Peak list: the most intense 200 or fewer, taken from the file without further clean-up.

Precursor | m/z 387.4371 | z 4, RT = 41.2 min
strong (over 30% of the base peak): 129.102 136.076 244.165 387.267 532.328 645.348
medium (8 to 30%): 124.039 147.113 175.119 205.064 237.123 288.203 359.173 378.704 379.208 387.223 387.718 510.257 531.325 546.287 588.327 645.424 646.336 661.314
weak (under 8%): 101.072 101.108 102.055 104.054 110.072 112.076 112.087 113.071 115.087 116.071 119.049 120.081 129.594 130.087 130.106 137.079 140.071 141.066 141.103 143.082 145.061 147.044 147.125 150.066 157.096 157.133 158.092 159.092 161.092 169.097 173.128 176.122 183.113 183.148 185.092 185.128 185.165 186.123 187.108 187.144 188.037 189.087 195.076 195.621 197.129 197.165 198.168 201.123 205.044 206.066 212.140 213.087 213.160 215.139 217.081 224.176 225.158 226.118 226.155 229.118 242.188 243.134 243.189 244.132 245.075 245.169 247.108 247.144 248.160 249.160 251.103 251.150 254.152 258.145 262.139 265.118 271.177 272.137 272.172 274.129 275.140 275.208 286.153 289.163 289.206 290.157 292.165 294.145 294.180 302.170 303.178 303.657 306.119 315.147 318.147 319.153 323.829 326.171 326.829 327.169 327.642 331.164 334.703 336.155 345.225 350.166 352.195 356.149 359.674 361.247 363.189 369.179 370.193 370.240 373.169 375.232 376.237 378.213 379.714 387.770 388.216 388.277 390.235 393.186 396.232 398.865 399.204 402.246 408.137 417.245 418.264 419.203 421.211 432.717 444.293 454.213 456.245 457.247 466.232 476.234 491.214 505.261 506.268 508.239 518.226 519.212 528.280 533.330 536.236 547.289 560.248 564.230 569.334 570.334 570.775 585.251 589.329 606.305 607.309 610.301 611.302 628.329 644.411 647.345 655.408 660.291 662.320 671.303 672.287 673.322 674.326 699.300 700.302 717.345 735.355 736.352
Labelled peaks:
147.113 y1+ +K
275.208 y2+ +K
390.235 y3+ +D
195.621 y3++
505.261 y4+ +D
606.305 y5+ +T
303.657 y5++
735.355 y6+ +E
292.165 b2+ +YK
421.211 b3+ +E
536.236 b4+ +D
699.300 b5+ +Y
129.102 y1-H2O+
130.087 y1-NH3+
129.594 y2-NH3++
187.108 y3-NH3++
244.132 y4-H2O++
717.345 y6-H2O+
359.173 y6-H2O++
275.140 b2-NH3+
518.226 b4-H2O+
519.212 b4-NH3+
508.239 a4+
671.303 a5+
101.108 imm. K
102.055 imm. E
136.076 imm. Y
130.106 y1-H2O+ isotope
137.079 imm. Y isotope
359.674 y6-H2O++ isotope
506.268 y4+ isotope
607.309 y5+ isotope
700.302 b5+ isotope
736.352 y6+ isotope
Best hit: YKEDYIETDDKK [confident]
Molecular formula: C68H103N15O26
Matched intensity: 23%
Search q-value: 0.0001
Protein: Serine/threonine-protein kinase LMTK2 (Lmtk2, Q3TYD6)
Residues: 290-301
Species: Mus musculus
Order not fixed by the main ion series: Y1-K2

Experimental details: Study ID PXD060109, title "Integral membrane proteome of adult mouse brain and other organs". Origin (species): Mus musculus. Sample conditions: genotype: wild type; material: kidney; extract: integral membrane fraction (carbonate-extracted); time: adult. The protein sample was treated with trypsin for digestion.